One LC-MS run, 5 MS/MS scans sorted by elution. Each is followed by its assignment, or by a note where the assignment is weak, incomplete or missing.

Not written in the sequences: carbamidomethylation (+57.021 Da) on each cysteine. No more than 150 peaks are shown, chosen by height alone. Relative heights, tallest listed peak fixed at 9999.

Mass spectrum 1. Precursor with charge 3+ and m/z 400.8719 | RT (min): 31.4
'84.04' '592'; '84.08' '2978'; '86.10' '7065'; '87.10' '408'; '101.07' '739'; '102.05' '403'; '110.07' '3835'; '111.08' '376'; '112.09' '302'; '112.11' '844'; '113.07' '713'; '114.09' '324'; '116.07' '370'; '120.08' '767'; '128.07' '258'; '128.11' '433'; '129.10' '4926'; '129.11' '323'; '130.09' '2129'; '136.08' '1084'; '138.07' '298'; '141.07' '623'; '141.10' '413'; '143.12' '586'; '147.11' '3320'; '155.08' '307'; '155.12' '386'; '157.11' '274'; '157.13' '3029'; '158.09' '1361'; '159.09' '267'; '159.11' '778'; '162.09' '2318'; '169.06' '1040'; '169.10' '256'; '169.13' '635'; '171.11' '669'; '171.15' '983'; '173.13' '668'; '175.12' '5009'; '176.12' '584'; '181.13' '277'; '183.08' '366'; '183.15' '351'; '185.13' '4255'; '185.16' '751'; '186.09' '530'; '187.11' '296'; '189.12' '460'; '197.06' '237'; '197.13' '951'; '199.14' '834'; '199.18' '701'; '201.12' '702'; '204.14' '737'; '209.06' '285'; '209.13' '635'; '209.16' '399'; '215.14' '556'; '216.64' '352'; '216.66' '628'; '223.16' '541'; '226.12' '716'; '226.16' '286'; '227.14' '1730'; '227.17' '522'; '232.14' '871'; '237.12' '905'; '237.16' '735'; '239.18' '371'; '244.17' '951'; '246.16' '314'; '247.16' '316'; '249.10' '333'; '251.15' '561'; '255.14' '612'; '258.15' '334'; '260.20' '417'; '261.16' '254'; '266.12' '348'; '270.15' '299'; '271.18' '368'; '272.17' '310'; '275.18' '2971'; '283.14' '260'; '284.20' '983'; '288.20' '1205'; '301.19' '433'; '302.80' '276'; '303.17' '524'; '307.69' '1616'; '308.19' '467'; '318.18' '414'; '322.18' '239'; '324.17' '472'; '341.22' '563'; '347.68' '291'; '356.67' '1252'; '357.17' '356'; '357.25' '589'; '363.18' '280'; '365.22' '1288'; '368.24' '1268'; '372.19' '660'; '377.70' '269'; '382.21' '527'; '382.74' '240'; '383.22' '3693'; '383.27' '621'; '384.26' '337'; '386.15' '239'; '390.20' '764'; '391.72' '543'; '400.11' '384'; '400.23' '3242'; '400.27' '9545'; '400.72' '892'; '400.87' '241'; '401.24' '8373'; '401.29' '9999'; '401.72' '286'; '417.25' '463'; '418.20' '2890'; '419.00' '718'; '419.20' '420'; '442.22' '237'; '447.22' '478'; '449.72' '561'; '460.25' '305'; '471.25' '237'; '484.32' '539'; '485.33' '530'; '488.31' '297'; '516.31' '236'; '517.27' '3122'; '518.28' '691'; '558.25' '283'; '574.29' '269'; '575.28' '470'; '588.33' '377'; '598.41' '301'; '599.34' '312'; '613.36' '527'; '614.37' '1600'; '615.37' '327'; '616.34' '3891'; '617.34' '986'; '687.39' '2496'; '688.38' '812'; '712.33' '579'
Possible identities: {"(+26)-LYSVHQEGNK": 0.70, "something else": 0.30}
Ions assigned: 147.11 y1 | 261.16 y2 | 318.18 y3 | 447.22 y4 | 575.28 y5 | 712.33 y6 | 356.67 y6^2 | 449.72 y8^2 | 303.17 b2 | 390.20 b3 | 377.70 b6^2 | 442.22 b7^2 | 129.10 y1-H2O | 130.09 y1-NH3 | 558.25 y5-NH3 | 372.19 b3-H2O | 471.25 b4-H2O | 112.11 a1 | 275.18 a2 | 400.87 p^3 | 324.17 internal SVH | 84.04 imm E-H2O | 84.08 imm K-NH3 | 86.10 imm L/I | 101.07 imm Q | 102.05 imm E | 110.07 imm H | 136.08 imm Y | 87.10 imm L/I 13C | 111.08 imm H 13C | 357.17 y6^2 13C

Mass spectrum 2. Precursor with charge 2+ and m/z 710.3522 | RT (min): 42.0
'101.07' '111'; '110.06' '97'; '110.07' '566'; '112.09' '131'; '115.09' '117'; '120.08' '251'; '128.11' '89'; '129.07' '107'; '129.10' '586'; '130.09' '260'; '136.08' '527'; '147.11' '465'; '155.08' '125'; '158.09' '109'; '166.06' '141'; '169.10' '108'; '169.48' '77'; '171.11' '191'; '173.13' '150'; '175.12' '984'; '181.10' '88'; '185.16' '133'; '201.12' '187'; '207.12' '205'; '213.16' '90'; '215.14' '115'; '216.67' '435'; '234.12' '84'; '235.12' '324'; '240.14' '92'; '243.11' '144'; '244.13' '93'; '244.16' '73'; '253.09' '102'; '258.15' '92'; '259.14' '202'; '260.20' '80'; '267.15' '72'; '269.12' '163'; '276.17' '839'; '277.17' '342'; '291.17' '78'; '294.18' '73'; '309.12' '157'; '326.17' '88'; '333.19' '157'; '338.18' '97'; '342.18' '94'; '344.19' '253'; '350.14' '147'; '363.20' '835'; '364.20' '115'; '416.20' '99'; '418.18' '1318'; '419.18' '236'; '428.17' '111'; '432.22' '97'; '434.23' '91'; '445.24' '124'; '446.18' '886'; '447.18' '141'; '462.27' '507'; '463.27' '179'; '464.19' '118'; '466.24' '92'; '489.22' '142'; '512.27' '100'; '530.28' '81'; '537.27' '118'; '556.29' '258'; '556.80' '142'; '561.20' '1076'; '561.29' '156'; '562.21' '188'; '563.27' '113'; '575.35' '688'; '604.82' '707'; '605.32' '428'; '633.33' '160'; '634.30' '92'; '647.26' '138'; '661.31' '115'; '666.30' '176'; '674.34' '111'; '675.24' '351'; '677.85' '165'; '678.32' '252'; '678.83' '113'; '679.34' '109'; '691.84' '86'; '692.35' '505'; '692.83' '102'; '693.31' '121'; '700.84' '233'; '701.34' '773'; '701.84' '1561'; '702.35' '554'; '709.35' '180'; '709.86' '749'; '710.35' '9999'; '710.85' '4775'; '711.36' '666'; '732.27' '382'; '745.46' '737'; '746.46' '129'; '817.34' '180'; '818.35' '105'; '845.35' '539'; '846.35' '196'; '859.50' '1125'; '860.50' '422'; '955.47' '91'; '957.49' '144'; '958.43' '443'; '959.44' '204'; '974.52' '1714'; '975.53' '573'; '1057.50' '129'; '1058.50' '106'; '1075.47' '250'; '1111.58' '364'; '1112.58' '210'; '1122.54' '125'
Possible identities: {"GN(-nh3)GPHDNGIIVSTR": 0.75, "something else": 0.25}
Ions assigned: 175.12 y1 | 276.17 y2 | 363.20 y3 | 462.27 y4 | 575.35 y5 | 745.46 y7 | 859.50 y8 | 974.52 y9 | 1111.58 y10 | 556.29 y10^2 | 604.82 y11^2 | 633.33 y12^2 | 309.12 b4 | 446.18 b5 | 561.20 b6 | 675.24 b7 | 732.27 b8 | 845.35 b9 | 958.43 b10 | 1057.50 b11 | 158.09 y1-NH3 | 259.14 y2-NH3 | 445.24 y4-NH3 | 957.49 y9-NH3 | 428.17 b5-H2O | 418.18 a5 | 701.34 p-H2O^2 | 701.84 p-NH3^2 | 710.35 p^2 | 155.08 internal GP | 171.11 internal GI | 185.16 internal IV-CO | 207.12 internal PH-CO | 213.16 internal IV | 235.12 internal PH | 253.09 internal HD | 350.14 internal PHD | 464.19 internal PHDN | 110.07 imm H | 112.09 imm R-NH3 | 277.17 y2 13C | 364.20 y3 13C | 419.18 a5 13C | 447.18 b5 13C | 463.27 y4 13C | 556.80 y10^2 13C | 562.21 b6 13C | 605.32 y11^2 13C | 702.35 p-NH3^2 13C | 710.85 p^2 13C | 711.36 p^2 13C2 | 746.46 y7 13C | 846.35 b9 13C | 860.50 y8 13C | 959.44 b10 13C | 975.53 y9 13C | 1058.50 b11 13C | 1112.58 y10 13C

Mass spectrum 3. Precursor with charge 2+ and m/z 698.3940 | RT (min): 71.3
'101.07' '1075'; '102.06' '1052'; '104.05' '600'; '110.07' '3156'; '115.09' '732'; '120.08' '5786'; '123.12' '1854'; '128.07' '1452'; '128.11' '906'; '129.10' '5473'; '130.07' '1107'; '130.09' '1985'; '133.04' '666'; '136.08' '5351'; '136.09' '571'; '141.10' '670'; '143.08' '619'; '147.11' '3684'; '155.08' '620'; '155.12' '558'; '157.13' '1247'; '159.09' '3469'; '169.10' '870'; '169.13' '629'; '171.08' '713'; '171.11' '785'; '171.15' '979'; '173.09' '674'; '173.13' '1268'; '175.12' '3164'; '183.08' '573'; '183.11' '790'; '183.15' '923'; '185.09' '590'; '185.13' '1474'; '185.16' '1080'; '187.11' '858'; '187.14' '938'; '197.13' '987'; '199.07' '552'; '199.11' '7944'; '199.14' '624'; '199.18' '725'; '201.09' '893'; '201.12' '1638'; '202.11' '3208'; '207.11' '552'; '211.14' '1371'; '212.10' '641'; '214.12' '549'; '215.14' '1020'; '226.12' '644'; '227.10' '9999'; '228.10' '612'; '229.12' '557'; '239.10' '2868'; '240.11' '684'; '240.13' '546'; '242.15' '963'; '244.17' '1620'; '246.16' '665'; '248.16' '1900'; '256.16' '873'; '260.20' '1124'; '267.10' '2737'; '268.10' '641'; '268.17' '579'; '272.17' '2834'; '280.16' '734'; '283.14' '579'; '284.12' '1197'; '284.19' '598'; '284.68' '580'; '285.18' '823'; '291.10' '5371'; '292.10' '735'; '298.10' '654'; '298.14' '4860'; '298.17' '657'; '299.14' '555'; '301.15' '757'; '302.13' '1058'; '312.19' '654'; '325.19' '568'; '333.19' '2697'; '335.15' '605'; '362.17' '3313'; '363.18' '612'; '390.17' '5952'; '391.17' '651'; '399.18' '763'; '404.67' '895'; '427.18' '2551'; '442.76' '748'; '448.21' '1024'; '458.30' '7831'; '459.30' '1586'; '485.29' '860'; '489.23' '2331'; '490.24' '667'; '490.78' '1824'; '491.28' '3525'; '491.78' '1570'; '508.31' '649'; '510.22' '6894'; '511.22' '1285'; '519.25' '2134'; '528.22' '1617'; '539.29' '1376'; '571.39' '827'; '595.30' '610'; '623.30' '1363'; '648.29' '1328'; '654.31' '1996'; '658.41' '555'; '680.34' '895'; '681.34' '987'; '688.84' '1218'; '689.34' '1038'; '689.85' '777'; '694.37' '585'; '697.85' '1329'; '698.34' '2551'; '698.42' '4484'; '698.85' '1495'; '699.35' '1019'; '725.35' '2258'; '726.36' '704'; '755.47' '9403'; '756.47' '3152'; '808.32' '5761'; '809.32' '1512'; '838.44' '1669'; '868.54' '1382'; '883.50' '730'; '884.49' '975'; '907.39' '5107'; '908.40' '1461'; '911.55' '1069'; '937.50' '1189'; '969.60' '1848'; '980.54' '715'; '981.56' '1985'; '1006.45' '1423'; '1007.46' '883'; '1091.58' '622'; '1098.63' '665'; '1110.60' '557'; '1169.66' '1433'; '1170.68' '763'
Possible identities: {"(+26)-AEAETLPSLPITK": 0.85, "something else": 0.15}
Mods: an acetaldehyde adduct on the N-terminus; Calculated mass: 1394.7657 Da; Precursor mass error: +5.5 ppm; Bond coverage: 10 of 12; Protein: Bifunctional 3'-phosphoadenosine 5'-phosphosulfate synthase 2 (Papss2, O88428); Order taken from the database: A1-E2, P10-I11
Ions assigned: 147.11 y1 | 248.16 y2 | 458.30 y4 | 571.39 y5 | 658.41 y6 | 755.47 y7 | 868.54 y8 | 969.60 y9 | 1098.63 y10 | 1169.66 y11 | 227.10 b2 | 298.14 b3 | 427.18 b4 | 528.22 b5 | 129.10 y1-H2O | 130.09 y1-NH3 | 510.22 b5-H2O | 623.30 b6-H2O | 199.11 a2 | 280.16 internal LPS-H2O | 284.12 internal AET-H2O | 298.17 internal LPS | 302.13 internal AET | 312.19 internal TLP | 508.31 internal PSLPI | 102.06 imm E | 228.10 b2 13C | 299.14 b3 13C | 459.30 y4 13C | 511.22 b5-H2O 13C | 756.47 y7 13C

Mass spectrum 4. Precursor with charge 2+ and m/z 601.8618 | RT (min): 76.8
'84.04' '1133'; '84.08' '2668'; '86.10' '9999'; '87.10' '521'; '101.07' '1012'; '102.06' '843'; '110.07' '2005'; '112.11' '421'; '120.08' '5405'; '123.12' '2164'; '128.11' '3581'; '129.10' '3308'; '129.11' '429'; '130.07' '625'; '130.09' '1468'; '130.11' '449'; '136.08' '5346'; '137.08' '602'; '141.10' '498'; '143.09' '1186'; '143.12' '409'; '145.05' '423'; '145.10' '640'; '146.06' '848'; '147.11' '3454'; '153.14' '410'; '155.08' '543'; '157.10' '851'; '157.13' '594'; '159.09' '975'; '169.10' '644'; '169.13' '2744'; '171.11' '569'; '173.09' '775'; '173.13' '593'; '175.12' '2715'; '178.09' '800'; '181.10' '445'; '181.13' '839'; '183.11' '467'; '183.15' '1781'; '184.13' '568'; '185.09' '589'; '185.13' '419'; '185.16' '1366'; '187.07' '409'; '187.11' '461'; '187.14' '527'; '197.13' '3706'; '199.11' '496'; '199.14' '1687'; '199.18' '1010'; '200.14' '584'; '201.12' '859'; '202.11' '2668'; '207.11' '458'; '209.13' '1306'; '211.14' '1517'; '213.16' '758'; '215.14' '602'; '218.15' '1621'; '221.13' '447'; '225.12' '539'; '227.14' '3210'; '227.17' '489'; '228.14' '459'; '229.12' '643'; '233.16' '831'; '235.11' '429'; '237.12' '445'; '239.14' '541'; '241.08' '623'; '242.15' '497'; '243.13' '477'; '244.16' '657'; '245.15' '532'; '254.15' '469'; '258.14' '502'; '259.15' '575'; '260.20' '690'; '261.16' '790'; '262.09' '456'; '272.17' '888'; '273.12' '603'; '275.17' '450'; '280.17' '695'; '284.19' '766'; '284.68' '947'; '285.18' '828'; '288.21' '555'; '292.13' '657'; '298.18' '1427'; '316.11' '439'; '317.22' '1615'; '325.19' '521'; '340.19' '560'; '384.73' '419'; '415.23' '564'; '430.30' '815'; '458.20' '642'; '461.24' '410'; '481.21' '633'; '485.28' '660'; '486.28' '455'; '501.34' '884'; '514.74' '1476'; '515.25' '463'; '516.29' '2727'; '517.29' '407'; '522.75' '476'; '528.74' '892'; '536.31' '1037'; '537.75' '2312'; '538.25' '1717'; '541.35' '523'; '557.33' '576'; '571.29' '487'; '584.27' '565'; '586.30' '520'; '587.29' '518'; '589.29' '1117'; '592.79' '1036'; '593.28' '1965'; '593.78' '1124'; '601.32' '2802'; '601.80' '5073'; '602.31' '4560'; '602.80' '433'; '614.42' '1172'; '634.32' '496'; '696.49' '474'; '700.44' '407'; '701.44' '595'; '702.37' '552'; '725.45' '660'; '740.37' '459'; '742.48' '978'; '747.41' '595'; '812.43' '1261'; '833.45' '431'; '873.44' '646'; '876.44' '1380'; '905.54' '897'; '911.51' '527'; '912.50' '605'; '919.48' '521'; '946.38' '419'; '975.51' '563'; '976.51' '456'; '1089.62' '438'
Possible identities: {"(+26)-IGTYQLAIVAK": 0.85, "something else": 0.15}
Mods: an acetaldehyde adduct on the N-terminus; Calculated mass: 1201.7071 Da; Precursor mass error: +1.7 ppm; Bond coverage: 9 of 10; Protein: Methylthioribose-1-phosphate isomerase (Mri1, Q9CQT1); Order taken from the database: I1-G2
Ions assigned: 147.11 y1 | 218.15 y2 | 317.22 y3 | 430.30 y4 | 501.34 y5 | 614.42 y6 | 742.48 y7 | 905.54 y8 | 197.13 b2 | 298.18 b3 | 589.29 b5 | 129.10 y1-H2O | 130.09 y1-NH3 | 200.14 y2-H2O | 201.12 y2-NH3 | 725.45 y7-NH3 | 280.17 b3-H2O | 571.29 b5-H2O | 112.11 a1 | 169.13 a2 | 84.04 imm Q-NH3 | 84.08 imm K-NH3 | 86.10 imm L/I | 101.07 imm Q | 136.08 imm Y | 87.10 imm L/I 13C | 137.08 imm Y 13C

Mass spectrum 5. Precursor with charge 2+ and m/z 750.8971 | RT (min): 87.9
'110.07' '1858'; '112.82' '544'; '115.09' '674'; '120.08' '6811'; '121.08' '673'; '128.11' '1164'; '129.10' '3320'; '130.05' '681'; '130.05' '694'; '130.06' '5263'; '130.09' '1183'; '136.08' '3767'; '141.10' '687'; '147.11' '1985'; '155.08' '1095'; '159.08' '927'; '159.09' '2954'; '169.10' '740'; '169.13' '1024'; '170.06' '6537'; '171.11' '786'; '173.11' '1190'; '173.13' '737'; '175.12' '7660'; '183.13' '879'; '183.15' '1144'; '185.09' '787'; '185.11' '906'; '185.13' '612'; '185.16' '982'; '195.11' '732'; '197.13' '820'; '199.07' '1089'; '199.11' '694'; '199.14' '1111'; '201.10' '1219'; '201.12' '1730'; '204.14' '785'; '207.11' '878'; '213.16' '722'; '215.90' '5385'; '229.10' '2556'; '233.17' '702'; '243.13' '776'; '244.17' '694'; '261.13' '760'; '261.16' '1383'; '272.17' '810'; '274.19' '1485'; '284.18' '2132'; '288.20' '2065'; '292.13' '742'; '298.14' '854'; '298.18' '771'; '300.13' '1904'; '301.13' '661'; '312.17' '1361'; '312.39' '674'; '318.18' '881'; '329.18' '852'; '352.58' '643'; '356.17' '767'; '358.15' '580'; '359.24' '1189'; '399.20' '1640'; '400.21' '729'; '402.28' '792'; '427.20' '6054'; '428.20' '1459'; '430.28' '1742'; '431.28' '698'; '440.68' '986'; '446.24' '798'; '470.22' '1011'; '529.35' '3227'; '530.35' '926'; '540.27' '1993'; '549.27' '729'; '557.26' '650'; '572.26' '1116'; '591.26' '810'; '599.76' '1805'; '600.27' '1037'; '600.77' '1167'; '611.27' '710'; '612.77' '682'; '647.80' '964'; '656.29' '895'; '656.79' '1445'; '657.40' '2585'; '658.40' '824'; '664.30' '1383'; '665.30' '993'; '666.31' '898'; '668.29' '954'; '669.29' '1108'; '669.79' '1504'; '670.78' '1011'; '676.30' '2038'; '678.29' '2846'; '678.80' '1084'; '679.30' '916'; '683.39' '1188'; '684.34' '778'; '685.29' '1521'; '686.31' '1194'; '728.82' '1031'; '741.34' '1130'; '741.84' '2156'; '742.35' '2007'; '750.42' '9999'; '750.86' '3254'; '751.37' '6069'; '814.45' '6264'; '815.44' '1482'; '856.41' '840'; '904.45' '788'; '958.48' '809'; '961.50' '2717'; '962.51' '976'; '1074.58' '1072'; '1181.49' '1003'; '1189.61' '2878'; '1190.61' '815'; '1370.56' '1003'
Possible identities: {"(+26)-VWDLFPEADKVR": 0.80, "something else": 0.20}
Ions assigned: 175.12 y1 | 274.19 y2 | 402.28 y3 | 814.45 y7 | 961.50 y8 | 1074.58 y9 | 1189.61 y10 | 312.17 b2 | 427.20 b3 | 540.27 b4 | 284.18 a2 | 399.20 a3 | 120.08 imm F | 159.09 imm W | 121.08 imm F 13C | 400.21 a3 13C | 962.51 y8 13C | 1190.61 y10 13C

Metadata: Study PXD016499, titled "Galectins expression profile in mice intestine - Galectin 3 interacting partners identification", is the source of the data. The biological material was derived from Mus musculus. The study asks whether glycolipid- and galectin-driven (GL-Lect) endocytosis operates in mouse intestinal enterocytes. Galectins in jejunum enterocyte lysates were enriched with lactose beads and identified by MS. His-tagged galectin-3 bound to jejunum (versus PBS alone) was pulled down with Ni-NTA to identify its binding partners. Conditions of this sample: strain: C57BL/6; material: jejunum enterocytes. Enzymatic digestion was performed using trypsin. Fragmentation mode: HCD.